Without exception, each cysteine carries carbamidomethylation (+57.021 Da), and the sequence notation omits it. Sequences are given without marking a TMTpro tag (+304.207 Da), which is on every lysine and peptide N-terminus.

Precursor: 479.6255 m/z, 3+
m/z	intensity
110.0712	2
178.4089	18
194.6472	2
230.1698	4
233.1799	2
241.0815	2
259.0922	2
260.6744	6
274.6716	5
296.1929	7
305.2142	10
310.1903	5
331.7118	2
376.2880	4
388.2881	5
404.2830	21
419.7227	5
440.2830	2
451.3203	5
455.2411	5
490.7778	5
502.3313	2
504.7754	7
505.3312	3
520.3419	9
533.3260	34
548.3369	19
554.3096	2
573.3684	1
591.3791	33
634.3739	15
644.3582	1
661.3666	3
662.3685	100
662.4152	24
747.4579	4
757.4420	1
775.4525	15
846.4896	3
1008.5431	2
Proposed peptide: VEEIAAS(-18.01)K
Conf.: probable
Mods: dehydration on S7; Chemical formula: C52[13C]14H111N11[15N]4O19; Theoretical neutral mass: 1435.8532 Da; Precursor error: +1.0 ppm; Backbone bonds with an ion: 7 of 7; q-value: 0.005; Protein match: Large ribosomal subunit protein eL20 (RPL18A, Q02543); Protein positions: 129-136; Taxon: Homo sapiens; Precursor neutral mass: 1435.855 Da
Identified fragments: 241.0815 EE-H2O internal | 259.0922 EE internal | 260.6744 y2^2 | 296.1929 y3^2 | 305.2142 intact tag | 331.7118 y4^2 | 376.2880 a1 | 404.2830 b1 | 451.3203 y1 | 502.3313 y2-H2O | 505.3312 a2 | 520.3419 y2 | 533.3260 b2 | 573.3684 y3-H2O | 591.3791 y3 | 634.3739 a3 | 644.3582 b3-H2O | 662.3685 b3 | 662.4152 y4 | 747.4579 a4 | 757.4420 b4-H2O | 775.4525 b4 | 846.4896 b5

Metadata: Biological source: Homo sapiens. Sample conditions: strain: HCT116; material: cell lysate; extract: soluble fraction after 48-58 °C heat gradient; multiplexed treatments: water control, O-acetyl-ADP-ribose, ADP-ribose, nicotinamide, NAD, AMP (1 mM each). Proteins were proteolysed with trypsin. Mass spectrometer: Orbitrap Fusion Lumos. Fragmentation method: HCD.